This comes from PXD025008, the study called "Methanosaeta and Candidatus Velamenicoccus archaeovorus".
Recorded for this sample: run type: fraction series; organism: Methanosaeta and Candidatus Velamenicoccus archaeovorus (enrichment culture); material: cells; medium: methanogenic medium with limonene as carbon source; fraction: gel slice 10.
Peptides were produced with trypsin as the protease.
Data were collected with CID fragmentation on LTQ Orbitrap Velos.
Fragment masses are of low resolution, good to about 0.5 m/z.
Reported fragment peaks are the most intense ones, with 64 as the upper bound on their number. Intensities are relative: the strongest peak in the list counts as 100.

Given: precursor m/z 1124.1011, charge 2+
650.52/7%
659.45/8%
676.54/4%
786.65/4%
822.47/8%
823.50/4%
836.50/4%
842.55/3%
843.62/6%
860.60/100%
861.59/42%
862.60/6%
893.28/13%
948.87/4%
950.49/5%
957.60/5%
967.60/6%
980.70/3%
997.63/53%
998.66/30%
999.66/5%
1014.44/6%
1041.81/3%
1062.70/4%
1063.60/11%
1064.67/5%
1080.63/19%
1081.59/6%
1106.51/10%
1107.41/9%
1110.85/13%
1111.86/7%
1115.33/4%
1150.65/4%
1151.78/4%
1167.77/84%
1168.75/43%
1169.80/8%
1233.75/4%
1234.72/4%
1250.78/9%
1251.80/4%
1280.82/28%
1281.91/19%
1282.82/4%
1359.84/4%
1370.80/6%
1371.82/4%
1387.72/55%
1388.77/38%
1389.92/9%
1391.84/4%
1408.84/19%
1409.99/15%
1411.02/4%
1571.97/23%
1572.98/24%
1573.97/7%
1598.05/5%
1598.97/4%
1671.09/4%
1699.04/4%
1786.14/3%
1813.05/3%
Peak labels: 650.52 y5, 860.60 y7, 997.63 y8, 1110.85 y9, 1167.77 y10, 1280.82 y11, 1408.84 y12, 1571.97 y13, 786.65 y13²⁺, 1671.09 y14, 893.28 y15²⁺, 957.60 y16²⁺, 676.54 b6, 967.60 b8, 1080.63 b9, 1250.78 b11, 1387.72 b12, 1598.05 b14, 1699.04 b15, 1813.05 b16, 842.55 y7-H2O, 843.62 y7-NH3, 1150.65 y10-NH3, 1391.84 y12-NH3, 659.45 b6-NH3, 822.47 b7-NH3, 950.49 b8-NH3, 1062.70 b9-H2O, 1063.60 b9-NH3, 1233.75 b11-NH3, 1370.80 b12-NH3, 1359.84 a12, 1115.33 precursor-H2O²⁺, 823.50 b7-NH3 M+1, 861.59 y7 M+1, 998.66 y8 M+1, 1064.67 b9-NH3 M+1, 1081.59 b9 M+1, 1111.86 y9 M+1, 1168.75 y10 M+1, 1234.72 b11-NH3 M+1, 1251.80 b11 M+1, 1281.91 y11 M+1, 1371.82 b12-NH3 M+1, 1388.77 b12 M+1, 1409.99 y12 M+1, 1572.98 y13 M+1, 1598.97 b14 M+1
Best candidate: GYLENVYQIGLHPLTNFLR [0.99]
PTMs: none
Monoisotopic mass: 2246.1848 Da
Error: +1.3 ppm
Bond coverage: 13 of 18